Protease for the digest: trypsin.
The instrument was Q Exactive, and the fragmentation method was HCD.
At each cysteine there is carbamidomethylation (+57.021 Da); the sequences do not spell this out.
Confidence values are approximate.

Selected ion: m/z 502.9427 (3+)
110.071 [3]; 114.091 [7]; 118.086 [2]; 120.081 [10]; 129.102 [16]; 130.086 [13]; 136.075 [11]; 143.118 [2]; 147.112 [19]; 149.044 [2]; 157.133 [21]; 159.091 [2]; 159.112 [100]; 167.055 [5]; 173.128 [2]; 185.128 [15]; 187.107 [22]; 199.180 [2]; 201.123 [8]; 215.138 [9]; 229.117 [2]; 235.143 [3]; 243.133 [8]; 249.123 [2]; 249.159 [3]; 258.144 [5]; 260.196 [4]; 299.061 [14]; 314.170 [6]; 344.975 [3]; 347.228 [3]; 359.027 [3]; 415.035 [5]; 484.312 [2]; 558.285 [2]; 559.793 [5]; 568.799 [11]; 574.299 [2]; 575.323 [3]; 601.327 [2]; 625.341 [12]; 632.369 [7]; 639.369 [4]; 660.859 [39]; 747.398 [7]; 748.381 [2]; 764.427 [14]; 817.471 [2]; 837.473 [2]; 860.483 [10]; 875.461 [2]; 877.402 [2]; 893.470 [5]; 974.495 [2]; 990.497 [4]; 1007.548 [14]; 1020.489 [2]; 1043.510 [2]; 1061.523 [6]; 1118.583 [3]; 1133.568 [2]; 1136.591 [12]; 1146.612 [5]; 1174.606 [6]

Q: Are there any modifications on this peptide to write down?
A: No, nothing to report.

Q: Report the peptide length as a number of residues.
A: It contains 13 residues.

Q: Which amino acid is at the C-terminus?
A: K (lysine).

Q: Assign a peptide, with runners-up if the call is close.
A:
- SVALEFLDRESIK | 99%

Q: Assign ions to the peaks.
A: {"immonium F": 120.081, "y1-H2O": 129.102, "y1-NH3": 130.086, "y1": 147.112, "int(AL-CO)": 157.133, "a2": 159.112, "int(SI-CO)": 173.128, "int(AL)": 185.128, "b2": 187.107, "int(SI)": 201.123, "int(LE-CO)": 215.138, "int(LD)": 229.117, "int(LE)": 243.133, "b3": 258.144, "y2": 260.196, "int(ALE)": 314.170, "y3": 347.228, "y9-H2O++": 559.793, "y9++": 568.799, "y10++": 625.341, "y5": 632.369, "y11++": 660.859, "y6": 747.398, "y7": 860.483, "y8": 1007.548, "y9-H2O": 1118.583, "y9": 1136.591}